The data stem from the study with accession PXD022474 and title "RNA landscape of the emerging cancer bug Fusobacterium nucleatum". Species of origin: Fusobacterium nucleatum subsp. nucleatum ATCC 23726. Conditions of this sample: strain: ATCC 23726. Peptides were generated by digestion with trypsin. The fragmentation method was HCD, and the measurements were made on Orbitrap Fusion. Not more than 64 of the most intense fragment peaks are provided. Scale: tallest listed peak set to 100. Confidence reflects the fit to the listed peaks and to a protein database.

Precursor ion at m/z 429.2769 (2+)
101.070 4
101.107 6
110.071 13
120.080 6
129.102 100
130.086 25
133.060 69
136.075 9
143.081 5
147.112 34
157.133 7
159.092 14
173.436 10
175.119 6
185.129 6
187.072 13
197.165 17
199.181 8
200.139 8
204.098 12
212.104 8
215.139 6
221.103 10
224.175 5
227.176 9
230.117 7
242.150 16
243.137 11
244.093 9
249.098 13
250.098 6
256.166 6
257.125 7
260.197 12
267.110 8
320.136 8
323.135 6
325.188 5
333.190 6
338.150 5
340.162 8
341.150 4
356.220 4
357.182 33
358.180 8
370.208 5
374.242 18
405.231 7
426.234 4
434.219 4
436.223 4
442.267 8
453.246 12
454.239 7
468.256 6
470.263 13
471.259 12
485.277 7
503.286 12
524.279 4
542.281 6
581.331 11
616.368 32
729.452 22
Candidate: KLLENIK 60%; or KLIENLK 30%
Leucine and isoleucine cannot be told apart here.
Annotated peaks for the leading candidate: {"a1": 101.107, "y1-H2O": 129.102, "y1-NH3": 130.086, "y1": 147.112, "b2-H2O": 224.175, "y4-H2O^2": 243.137, "y2": 260.197, "b6^2": 356.220, "y3": 374.242, "internal LLEN": 470.263, "y4-H2O": 485.277, "y4": 503.286, "b5-NH3": 581.331, "y5": 616.368, "y6": 729.452}